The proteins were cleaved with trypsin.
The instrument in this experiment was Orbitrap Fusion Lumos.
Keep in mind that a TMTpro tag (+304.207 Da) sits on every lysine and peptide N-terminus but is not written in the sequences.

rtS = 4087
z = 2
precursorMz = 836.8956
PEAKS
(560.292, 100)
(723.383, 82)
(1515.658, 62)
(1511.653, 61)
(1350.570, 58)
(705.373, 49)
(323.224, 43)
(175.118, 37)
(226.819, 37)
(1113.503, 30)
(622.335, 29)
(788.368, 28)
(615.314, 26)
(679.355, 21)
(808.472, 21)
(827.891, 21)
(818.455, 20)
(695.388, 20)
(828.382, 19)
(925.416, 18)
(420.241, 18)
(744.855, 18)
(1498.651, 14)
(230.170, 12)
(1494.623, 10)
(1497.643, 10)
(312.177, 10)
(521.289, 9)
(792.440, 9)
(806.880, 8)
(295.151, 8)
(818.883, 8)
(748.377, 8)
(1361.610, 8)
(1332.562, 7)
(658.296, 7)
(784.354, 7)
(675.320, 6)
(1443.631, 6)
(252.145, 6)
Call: PSGSDSYDTFHR
Confidence: likely, 80%
Identified fragments: 175.12 -> y1, 295.15 -> y2-NH3, 312.18 -> y2, 560.29 -> y4, 658.30 -> y5-NH3, 675.32 -> y5, 748.38 -> b5, 827.89 -> precursor-H2O^2, 828.38 -> precursor-NH3^2, 925.42 -> y7, 1113.50 -> b8, 1361.61 -> b10